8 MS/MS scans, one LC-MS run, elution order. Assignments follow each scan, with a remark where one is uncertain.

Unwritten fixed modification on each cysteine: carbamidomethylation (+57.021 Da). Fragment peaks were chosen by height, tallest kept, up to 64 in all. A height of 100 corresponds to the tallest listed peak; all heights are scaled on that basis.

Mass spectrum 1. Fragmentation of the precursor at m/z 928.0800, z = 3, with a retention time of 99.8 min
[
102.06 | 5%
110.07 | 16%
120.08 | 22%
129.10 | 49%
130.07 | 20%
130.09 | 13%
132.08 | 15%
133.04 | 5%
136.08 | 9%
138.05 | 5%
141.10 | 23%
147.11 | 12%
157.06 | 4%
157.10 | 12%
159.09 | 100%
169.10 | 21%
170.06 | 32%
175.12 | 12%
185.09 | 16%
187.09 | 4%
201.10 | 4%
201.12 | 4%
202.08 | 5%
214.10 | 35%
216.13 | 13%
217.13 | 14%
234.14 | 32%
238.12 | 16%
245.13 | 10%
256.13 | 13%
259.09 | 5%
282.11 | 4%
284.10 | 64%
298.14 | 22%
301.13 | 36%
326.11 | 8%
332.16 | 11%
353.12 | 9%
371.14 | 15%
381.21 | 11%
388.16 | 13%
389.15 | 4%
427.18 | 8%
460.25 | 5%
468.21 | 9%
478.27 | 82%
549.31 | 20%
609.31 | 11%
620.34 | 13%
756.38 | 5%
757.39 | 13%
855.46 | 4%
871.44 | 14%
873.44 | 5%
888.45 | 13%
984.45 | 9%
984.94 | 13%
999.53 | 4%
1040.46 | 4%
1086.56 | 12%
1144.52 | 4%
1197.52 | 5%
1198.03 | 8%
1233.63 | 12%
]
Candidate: WNSPAEEGSSDCEVFSKNHAAPFSK selected as M+1
Confidence: probable
Competing matches: none
Molecular formula: C120H173N33O42S
Species: Homo sapiens
Fragment matches: 159.09 is imm W | 478.27 is y4 | 284.10 is b2-NH3 | 129.10 is y1-H2O | 301.13 is b2 | 234.14 is y2 | 141.10 is int. PA-CO | 298.14 is int. PAE | 120.08 is imm F | 169.10 is int. PA | 549.31 is y5 | 185.09 is int. SP | 238.12 is int. SPA-H2O | 110.07 is imm H | 371.14 is b3-NH3 | 217.13 is int. PF-CO | 871.44 is y8 | 620.34 is y6 | 130.09 is y1-NH3 | 757.39 is y7 | 216.13 is y2-H2O | 388.16 is b3 | 256.13 is int. SPA | 157.10 is int. SP-CO | 1233.63 is y11 | 1086.56 is y10 | 147.11 is y1 | 381.21 is y3 | 332.16 is int. PFS | 245.13 is int. PF | 984.45 is y18++ | 427.18 is int. PAEE | 1198.03 is y22++ iso1 | 102.06 is imm E | 460.25 is y4-H2O | 202.08 is int. NS | 259.09 is int. EE | 133.04 is imm C(cam) | 1197.52 is y22++ | 389.15 is int. CEV | 999.53 is y9 | 1040.46 is y19-NH3++

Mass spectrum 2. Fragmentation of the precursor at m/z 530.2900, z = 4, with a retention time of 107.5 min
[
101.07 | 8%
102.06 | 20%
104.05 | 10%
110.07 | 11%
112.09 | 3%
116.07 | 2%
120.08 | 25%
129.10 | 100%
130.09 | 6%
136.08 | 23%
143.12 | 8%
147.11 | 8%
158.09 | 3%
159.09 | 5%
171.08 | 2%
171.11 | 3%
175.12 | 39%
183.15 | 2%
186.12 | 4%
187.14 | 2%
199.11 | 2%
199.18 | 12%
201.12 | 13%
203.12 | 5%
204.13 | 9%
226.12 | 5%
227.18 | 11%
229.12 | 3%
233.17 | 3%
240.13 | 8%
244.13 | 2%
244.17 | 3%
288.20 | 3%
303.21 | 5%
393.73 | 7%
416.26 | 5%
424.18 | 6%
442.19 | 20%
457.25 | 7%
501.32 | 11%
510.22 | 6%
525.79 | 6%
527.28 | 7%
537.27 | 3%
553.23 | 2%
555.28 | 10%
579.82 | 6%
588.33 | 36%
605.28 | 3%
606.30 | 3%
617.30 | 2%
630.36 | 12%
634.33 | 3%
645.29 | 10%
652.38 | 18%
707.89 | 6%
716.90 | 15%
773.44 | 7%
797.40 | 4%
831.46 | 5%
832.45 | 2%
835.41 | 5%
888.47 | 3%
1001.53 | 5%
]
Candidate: ESKDILEKLFEREPTKR
Confidence: probable
Competing matches: none
Molecular formula: C93H156N26O30
Species: Homo sapiens
Fragment matches: 175.12 is y1 | 588.33 is y9++ | 120.08 is imm F | 442.19 is b4-H2O | 102.06 is a1 | 652.38 is y10++ | 716.90 is y11++ | 201.12 is int. DI-CO | 630.36 is y5 | 199.18 is int. IL-CO | 501.32 is y4 | 227.18 is int. IL | 555.28 is b5-H2O | 393.73 is y6++ | 773.44 is y12++ | 525.79 is precursor-H2O++++ | 579.82 is y9-NH3++ | 707.89 is y11-H2O++ | 797.40 is b7-H2O | 158.09 is y1-NH3 | 112.09 is imm R-NH3 | 171.11 is int. PT-CO | 229.12 is int. DI | 244.13 is int. KD | 199.11 is int. PT

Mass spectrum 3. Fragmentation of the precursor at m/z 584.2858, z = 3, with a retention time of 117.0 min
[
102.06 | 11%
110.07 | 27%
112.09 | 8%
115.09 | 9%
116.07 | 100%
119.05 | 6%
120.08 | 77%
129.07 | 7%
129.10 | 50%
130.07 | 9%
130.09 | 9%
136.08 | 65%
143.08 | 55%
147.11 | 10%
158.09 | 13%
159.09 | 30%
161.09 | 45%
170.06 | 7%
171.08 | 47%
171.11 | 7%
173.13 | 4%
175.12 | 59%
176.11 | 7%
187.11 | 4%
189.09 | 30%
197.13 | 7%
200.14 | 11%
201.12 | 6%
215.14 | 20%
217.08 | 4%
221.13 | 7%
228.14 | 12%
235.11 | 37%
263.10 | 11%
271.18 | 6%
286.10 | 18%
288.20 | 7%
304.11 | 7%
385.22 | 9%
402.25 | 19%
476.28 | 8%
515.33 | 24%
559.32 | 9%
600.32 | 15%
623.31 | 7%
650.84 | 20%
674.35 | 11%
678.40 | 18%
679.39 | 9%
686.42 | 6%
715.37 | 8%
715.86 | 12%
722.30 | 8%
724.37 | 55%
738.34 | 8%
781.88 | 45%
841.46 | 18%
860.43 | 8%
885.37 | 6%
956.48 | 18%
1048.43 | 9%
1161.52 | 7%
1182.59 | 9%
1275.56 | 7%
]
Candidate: STDFTSRDYYINIR
Confidence: confident
Competing matches: none
Molecular formula: C77H115N21O26
Species: Homo sapiens
Fragment matches: 120.08 is imm F | 136.08 is imm Y | 175.12 is y1 | 724.37 is y11++ | 171.08 is b2-H2O | 161.09 is a2 | 781.88 is y12++ | 235.11 is int. DF-CO | 189.09 is b2 | 515.33 is y4 | 650.84 is y10++ | 402.25 is y3 | 956.48 is y7 | 841.46 is y6 | 678.40 is y5 | 286.10 is b3-H2O | 600.32 is y9++ | 158.09 is y1-NH3 | 228.14 is int. IN | 715.86 is y11-NH3++ | 200.14 is int. IN-CO | 263.10 is int. DF | 385.22 is y3-NH3 | 1182.59 is y9-NH3 | 715.37 is y11-H2O++ | 112.09 is imm R-NH3 | 288.20 is y2 | 304.11 is b3 | 271.18 is y2-NH3 | 217.08 is int. TD

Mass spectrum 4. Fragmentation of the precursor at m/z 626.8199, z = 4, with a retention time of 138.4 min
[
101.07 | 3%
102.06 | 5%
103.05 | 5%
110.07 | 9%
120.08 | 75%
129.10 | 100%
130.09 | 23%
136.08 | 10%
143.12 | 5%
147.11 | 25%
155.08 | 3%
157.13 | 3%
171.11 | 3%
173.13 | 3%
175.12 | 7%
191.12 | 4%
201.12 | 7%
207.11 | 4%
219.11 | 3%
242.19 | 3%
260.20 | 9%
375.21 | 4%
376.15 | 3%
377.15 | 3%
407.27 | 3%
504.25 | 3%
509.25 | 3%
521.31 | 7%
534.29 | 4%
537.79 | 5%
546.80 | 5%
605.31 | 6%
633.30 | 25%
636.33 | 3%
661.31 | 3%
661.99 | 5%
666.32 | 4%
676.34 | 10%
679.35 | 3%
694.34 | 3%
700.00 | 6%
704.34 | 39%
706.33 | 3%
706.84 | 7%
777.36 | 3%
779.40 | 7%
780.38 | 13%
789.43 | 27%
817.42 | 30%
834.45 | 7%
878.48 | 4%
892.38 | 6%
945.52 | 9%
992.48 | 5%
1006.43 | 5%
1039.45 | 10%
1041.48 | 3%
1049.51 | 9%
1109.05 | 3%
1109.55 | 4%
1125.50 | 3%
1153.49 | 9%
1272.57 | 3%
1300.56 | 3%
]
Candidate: AFREEAIKFSEEQRFN[+0.9840]NFLK
Confidence: probable
Competing matches: AFREEAIKFSEEQ[+0.9840]RFNNFLK (unlikely)
Molecular formula: C114H170N30O34
Species: Homo sapiens
Fragment matches (top candidate): 129.10 is y1-H2O | 120.08 is imm F | 704.34 is b6 | 817.42 is b7 | 789.43 is a7 | 147.11 is y1 | 633.30 is b5 | 130.09 is y1-NH3 | 780.38 is y12++ | 676.34 is a6 | 945.52 is b8 | 260.20 is y2 | 1049.51 is b17++ | 521.31 is y4 | 706.84 is y11++ | 700.00 is b17+++ | 605.31 is a5 | 102.06 is imm E | 537.79 is b9-H2O++ | 661.99 is b16+++ | 546.80 is b9++ | 992.48 is b16++ | 191.12 is a2 | 375.21 is b3 | 534.29 is y8++ | 407.27 is y3 | 219.11 is b2 | 504.25 is b4 | 101.07 is imm Q | 636.33 is y5 | 242.19 is y2-H2O | 377.15 is int. FN[+0.9840]N

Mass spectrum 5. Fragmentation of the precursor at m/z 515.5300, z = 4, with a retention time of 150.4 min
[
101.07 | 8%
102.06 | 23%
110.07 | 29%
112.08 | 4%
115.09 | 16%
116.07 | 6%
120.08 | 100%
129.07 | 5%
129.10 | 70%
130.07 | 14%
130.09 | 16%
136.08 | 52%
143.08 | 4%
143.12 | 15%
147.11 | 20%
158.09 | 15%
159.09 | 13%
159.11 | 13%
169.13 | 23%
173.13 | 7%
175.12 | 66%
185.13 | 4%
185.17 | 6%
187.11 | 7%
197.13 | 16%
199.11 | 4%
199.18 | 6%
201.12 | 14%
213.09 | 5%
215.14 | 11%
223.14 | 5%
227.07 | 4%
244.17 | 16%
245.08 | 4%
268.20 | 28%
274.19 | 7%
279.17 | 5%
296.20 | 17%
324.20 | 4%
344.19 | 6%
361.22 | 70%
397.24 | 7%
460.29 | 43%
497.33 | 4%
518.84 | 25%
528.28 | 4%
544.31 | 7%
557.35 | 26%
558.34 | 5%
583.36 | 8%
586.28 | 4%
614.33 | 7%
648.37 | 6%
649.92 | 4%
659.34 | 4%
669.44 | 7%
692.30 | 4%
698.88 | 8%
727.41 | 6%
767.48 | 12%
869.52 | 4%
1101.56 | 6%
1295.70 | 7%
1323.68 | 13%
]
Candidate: [+42.0106]-M[+15.9949]LVTFDEELRPLPVSVR
Confidence: confident
Competing matches: none
Molecular formula: C92H151N23O28S
Species: Homo sapiens
Fragment matches: 120.08 is imm F | 361.22 is y3 | 175.12 is y1 | 460.29 is y4 | 557.35 is y5 | 518.84 is y9++ | 102.06 is imm E | 158.09 is y1-NH3 | 767.48 is y7 | 583.36 is y10++ | 397.24 is int. LPVS | 274.19 is y2 | 344.19 is y3-NH3 | 279.17 is y5++ | 528.28 is int. EELR

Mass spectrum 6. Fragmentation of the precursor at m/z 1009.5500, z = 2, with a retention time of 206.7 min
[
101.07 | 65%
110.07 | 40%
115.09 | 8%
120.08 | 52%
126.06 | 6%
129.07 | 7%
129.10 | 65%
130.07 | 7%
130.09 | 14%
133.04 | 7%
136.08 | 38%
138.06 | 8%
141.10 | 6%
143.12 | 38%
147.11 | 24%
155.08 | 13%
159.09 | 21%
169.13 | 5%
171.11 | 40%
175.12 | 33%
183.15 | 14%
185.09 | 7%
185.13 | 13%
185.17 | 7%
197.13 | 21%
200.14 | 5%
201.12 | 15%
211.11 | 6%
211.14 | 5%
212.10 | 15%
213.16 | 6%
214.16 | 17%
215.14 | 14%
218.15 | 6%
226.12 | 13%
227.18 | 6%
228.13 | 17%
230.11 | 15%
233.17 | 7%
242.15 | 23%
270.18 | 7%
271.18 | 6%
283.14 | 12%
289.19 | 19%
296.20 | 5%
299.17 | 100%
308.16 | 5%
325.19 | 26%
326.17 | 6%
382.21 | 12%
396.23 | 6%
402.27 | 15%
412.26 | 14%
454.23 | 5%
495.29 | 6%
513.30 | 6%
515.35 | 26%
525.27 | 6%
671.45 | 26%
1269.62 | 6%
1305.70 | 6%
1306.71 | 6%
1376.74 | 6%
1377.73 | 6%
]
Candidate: AVQLTQAMDTSTVGVLLAAK selected as M+1
Confidence: likely
Competing matches: AVQLTQ[+0.9840]AMDTSTVGVLLAAK (unlikely)
Species: Homo sapiens
Fragment matches (top candidate): 299.17 is b3 | 101.07 is imm Q | 129.10 is y1-H2O | 171.11 is b2 | 143.12 is a2 | 515.35 is y5 | 671.45 is y7 | 147.11 is y1 | 289.19 is y3 | 402.27 is y4 | 201.12 is y2-NH3 | 130.09 is y1-NH3 | 412.26 is b4 | 270.18 is int. GVL | 1376.74 is y14 | 513.30 is b5 | 271.18 is a3 | 495.29 is b5-H2O | 218.15 is y2 | 1306.71 is y13 iso1 | 1305.70 is y13 | 200.14 is y2-H2O

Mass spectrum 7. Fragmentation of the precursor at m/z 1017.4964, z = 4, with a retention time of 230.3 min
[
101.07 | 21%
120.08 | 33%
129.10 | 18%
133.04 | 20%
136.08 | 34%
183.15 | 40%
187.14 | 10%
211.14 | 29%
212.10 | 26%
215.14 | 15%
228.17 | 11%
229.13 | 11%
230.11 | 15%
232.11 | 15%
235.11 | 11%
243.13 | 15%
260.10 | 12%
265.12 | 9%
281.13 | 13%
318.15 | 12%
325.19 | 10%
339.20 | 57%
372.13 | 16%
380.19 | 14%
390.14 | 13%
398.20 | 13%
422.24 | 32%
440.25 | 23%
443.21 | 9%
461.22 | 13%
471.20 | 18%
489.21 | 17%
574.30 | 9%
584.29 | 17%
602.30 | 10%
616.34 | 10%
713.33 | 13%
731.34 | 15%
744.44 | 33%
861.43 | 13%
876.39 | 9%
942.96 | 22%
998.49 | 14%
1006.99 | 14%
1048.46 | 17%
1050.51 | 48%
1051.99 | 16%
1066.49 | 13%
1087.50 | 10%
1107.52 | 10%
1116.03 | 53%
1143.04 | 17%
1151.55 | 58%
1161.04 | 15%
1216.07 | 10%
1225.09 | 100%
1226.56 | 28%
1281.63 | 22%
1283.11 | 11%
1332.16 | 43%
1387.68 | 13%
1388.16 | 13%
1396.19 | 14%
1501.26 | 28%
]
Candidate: AGTCVLEYATPLQTLFAMSQYSQAGFSREDRLEQAK
Confidence: probable
Competing matches: none
Molecular formula: C177H276N48O58S2
Species: Homo sapiens
Fragment matches: 1225.09 is y21++ | 1151.55 is y20++ | 339.20 is int. PLQ | 1116.03 is y19++ | 1050.51 is y18++ | 1332.16 is y23++ | 183.15 is int. PL-CO | 136.08 is imm Y | 120.08 is imm F | 744.44 is y6 | 211.14 is int. PL | 1501.26 is y26++ | 212.10 is b3-H2O | 440.25 is int. TPLQ | 1281.63 is y22++ | 942.96 is y16++ | 101.07 is a2 | 133.04 is imm C(cam) | 129.10 is y1-H2O | 471.20 is b5-H2O | 489.21 is b5 | 1048.46 is b10-H2O | 584.29 is b6-H2O | 1143.04 is y20-NH3++ | 372.13 is b4-H2O | 243.13 is int. LE | 230.11 is b3 | 731.34 is b7 | 215.14 is int. TL | 1396.19 is y24++ | 1006.99 is y17++ | 998.49 is y17-NH3++ | 390.14 is b4 | 1387.68 is b13-NH3 | 861.43 is y15++ | 461.22 is a5 | 1066.49 is b10 | 713.33 is b7-H2O | 235.11 is int. YA | 1107.52 is y19-NH3++ | 1216.07 is y21-H2O++ | 602.30 is b6 | 187.14 is int. TL-CO | 876.39 is b8-H2O

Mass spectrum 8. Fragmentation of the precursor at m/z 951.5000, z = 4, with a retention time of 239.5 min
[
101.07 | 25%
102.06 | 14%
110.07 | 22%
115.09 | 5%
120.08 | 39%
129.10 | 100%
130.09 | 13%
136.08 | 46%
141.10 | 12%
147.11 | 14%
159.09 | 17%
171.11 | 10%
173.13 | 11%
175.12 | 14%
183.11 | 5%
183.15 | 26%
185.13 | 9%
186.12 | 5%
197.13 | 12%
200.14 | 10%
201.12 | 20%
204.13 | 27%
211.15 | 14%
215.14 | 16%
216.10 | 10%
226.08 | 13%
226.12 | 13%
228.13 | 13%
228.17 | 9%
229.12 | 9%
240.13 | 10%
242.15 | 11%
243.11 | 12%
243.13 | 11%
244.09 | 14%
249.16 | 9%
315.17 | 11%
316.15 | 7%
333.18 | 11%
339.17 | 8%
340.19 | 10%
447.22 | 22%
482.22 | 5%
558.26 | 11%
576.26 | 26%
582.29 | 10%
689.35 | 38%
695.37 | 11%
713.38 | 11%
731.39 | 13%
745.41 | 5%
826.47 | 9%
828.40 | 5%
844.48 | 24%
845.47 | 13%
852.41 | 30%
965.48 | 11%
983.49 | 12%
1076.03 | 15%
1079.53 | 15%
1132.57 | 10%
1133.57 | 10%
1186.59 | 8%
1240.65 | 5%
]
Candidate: VKTSTVDLPIENQLLWQIDREMLNLYIENEGK selected as M+1
Confidence: likely
Competing matches: VKTSTVDLPIEN[+0.9840]QLLWQIDREMLNLYIENEGK (unlikely)
Species: Homo sapiens
Fragment matches (top candidate): 129.10 is y1-H2O | 136.08 is imm Y | 689.35 is y6 | 852.41 is y7 | 204.13 is y2 | 576.26 is y5 | 101.07 is imm Q | 844.48 is b8 | 447.22 is y4 | 201.12 is int. TV | 159.09 is imm W | 215.14 is int. IE-CO | 1076.03 is y17++ | 1079.53 is y9 | 244.09 is int. EN | 147.11 is y1 | 211.15 is b2-NH3 | 102.06 is imm E | 731.39 is b7 | 226.08 is int. EN-H2O | 228.13 is int. LN | 130.09 is y1-NH3 | 243.11 is int. NQ | 242.15 is int. QL | 333.18 is y3 | 713.38 is b13++ | 243.13 is int. IE | 315.17 is y3-H2O | 558.26 is y5-H2O | 965.48 is y8 | 173.13 is int. TV-CO | 695.37 is int. PIENQL | 582.29 is int. PIENQ | 216.10 is int. EN-CO | 340.19 is int. PIE | 200.14 is int. LN-CO | 1132.57 is y18++ | 228.17 is b2 | 826.47 is b15++ | 229.12 is int. DL | 316.15 is y3-NH3 | 183.11 is int. TV-H2O | 186.12 is y2-H2O

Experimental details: Material from Homo sapiens was analysed. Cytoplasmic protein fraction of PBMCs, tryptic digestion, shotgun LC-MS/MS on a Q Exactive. For digestion, trypsin was used. The technique used to fragment the peptides was HCD.